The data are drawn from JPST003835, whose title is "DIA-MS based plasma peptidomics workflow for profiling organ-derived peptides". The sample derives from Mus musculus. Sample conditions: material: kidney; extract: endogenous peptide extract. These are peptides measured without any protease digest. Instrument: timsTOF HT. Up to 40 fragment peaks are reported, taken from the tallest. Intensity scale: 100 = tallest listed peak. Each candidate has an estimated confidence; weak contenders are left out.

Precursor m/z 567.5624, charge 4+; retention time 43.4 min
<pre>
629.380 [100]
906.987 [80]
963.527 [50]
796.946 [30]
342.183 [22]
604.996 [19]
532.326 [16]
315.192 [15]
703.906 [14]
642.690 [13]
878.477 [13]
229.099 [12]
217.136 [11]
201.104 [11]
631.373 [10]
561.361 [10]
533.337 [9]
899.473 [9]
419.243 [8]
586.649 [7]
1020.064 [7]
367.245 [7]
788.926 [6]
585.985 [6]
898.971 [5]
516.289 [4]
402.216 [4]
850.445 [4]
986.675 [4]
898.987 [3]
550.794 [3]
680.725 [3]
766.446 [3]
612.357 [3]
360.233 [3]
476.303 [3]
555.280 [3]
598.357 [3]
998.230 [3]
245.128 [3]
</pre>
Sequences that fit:
1. PMILGYWNVRGLTHPIRML - 0.99
Elemental formula: C105H167N29O23S2 | Monoisotopic mass: 2266.2231 Da | Mass error: -1.1 ppm | Cleavages seen: 10 of 18 | From protein: Glutathione S-transferase Mu 1 (Gstm1, P10649) | Location: 2-20 | Protein's organism: Mus musculus
Fragment matches: a2 = 201.104, b2 = 229.099, y5^2 = 315.192, b3 = 342.183, internal PIR = 367.245, y3-17 = 402.216, y3 = 419.243, y4 = 532.326, y14^3 = 585.985, y15^3 = 604.996, y5-17 = 612.357, y5 = 629.380, y16^3 = 642.690, y12^2 = 703.906, y6 = 766.446, y13^2 = 796.946, y14^2 = 878.477, y15^2 = 906.987, y16^2 = 963.527, y17^2 = 1020.064